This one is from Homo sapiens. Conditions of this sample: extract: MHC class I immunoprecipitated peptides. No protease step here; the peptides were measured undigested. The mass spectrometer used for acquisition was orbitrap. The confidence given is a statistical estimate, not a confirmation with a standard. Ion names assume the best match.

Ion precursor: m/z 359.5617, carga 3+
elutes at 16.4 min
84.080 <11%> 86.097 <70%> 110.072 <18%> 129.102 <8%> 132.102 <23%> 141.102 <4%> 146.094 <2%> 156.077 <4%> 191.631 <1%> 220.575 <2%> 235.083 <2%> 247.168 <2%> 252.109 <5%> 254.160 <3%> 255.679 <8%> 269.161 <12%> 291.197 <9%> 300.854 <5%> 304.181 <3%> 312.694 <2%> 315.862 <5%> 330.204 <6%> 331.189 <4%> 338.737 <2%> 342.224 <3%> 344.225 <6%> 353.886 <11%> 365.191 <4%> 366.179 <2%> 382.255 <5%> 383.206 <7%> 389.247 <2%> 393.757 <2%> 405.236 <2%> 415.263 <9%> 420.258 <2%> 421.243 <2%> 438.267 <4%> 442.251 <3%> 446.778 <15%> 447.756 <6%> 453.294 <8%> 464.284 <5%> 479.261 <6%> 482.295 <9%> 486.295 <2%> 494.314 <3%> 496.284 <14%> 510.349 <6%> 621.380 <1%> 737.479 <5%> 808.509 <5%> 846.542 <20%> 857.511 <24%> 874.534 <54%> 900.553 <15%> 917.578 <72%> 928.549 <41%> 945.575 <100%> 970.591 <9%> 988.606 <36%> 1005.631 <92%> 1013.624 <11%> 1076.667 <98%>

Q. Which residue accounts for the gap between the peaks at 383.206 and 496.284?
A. They sit 113.078 apart, and that matches leucine or isoleucine (L/I) (residue mass 113.084).

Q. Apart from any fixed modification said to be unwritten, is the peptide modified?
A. No, nothing to report.

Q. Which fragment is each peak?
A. 132.10 (y1), 269.16 (y2), 383.21 (y3), 496.28 (y4), 312.69 (y5++), 1005.63 (y8), 453.29 (b4), 291.20 (b5++), 808.51 (b7), 945.58 (b8), 365.19 (y3-H2O), 366.18 (y3-NH3), 479.26 (y4-NH3), 304.18 (y5-NH3++), 988.61 (y8-NH3), 338.74 (b6-H2O++), 928.55 (b8-NH3), 464.28 (b8-H2O++), 141.10 (a2), 917.58 (a8), 353.89 (prec-NH3+++), 1076.67 (prec), 252.11 (int(NH)), 254.16 (int(PR)), 382.26 (int(PRK)), 510.35 (int(PRKK)), 737.48 (int(PRKKLN)), 84.08 (immonium K-NH3), 86.10 (immonium L/I), 110.07 (immonium H)

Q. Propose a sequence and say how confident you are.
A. APRKKLNHL
Certainty: confident
Alternatives: none

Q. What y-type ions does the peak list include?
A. y1, y2, y3, y4, y5 and y8.

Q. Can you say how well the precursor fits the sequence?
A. Since the calculated m/z is 359.5611, the error works out to +1.7 ppm.

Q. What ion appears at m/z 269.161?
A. The identity of the m/z 269.161 peak is y2: the last 2 residues (HL), charge 1+.